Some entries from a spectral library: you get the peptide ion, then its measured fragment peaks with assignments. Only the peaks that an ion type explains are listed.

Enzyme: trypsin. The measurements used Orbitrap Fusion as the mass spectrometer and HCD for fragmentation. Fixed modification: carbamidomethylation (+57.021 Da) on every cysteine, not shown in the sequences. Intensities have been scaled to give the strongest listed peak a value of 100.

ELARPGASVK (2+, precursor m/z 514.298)
| 129.1022 | 33 | [y1-H2O];
| 130.0863 | 39 | [y1-NH3];
| 147.1128 | 60 | [y1];
| 215.1387 | 28 | [a2];
| 243.1330 | 7 | [b2];
| 246.1815 | 12 | [y2];
| 333.2133 | 7 | [y3];
| 449.7792 | 13 | [y9²⁺];
| 452.2607 | 12 | [b4-H2O];
| 470.2712 | 20 | [b4];
| 505.2942 | 60 | [p-H2O²⁺];
| 558.3256 | 27 | [y6];
| 667.3911 | 7 | [a7];
| 677.3755 | 11 | [b7-H2O];
| 695.3835 | 11 | [b7];
| 714.4222 | 4 | [y7];
| 754.4177 | 20 | [a8];
| 764.4037 | 47 | [b8-H2O];
| 768.4431 | 12 | [y8-NH3];
| 782.4150 | 88 | [b8];
| 785.4579 | 36 | [y8];
| 853.4893 | 100 | [a9];
| 863.4645 | 13 | [b9-H2O];
| 881.4837 | 62 | [b9]
Probability: 99%

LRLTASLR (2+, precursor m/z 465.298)
| 158.0921 | 19 | [y1-NH3];
| 173.0916 | 6 | [TA internal];
| 173.1277 | 10 | [SL-CO internal];
| 175.1192 | 54 | [y1];
| 187.1438 | 9 | [LT-CO internal];
| 201.1233 | 9 | [SL internal];
| 215.1383 | 6 | [LT internal];
| 253.1658 | 49 | [b2-NH3];
| 270.1916 | 12 | [b2];
| 271.1747 | 6 | [y2-NH3];
| 375.2377 | 5 | [y3];
| 400.2437 | 10 | [y7-NH3²⁺];
| 408.7568 | 10 | [y7²⁺];
| 446.2717 | 13 | [y4];
| 456.2937 | 13 | [p-H2O²⁺];
| 456.7901 | 20 | [p-NH3²⁺];
| 527.3656 | 5 | [a5];
| 547.3200 | 37 | [y5];
| 555.3633 | 10 | [b5];
| 624.3850 | 16 | [b6-H2O];
| 642.3934 | 55 | [b6];
| 660.4042 | 100 | [y6];
| 727.4835 | 48 | [a7];
| 755.4768 | 27 | [b7];
| 799.4769 | 31 | [y7-NH3]
Probability: 99%